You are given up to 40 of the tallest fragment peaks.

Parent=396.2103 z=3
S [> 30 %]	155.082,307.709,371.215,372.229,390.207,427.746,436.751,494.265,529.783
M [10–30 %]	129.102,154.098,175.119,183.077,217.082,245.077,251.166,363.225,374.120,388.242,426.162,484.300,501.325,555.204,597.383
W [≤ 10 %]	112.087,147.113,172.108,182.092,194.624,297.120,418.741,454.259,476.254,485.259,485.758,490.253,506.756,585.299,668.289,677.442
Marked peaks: y1 +R (175.119), y3 +GR (388.242), y3(2+) (194.624), y4 +L (501.325), y4(2+) (251.166), y5(2+) +L (307.709), y6(2+) +E (372.229), y7(2+) +E (436.751), y8(2+) +D (494.265), y9(2+) +A (529.783), b9(2+) (506.756), y3-NH3 (371.215), y4-NH3 (484.300), y5-NH3 (597.383), y6-H2O(2+) (363.225), y7-H2O(2+) (427.746), y8-H2O(2+) (485.259), b2-H2O (182.092), b2-NH3 (183.077), b3-H2O (297.120), b4-H2O (426.162), b5-H2O (555.204), b6-H2O (668.289), a2 (172.108), prec-H2O(3+) (390.207), internal DE-CO (217.082), internal DE (245.077), internal DEE (374.120), Imm-R-NH3 (112.087)
Proposed peptide: QADEELLGRR (99%)
Molecular formula: C48H83N17O18

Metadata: The sample: run type: standard. For these spectra the fragmentation method was HCD. Origin: chemical peptide synthesis.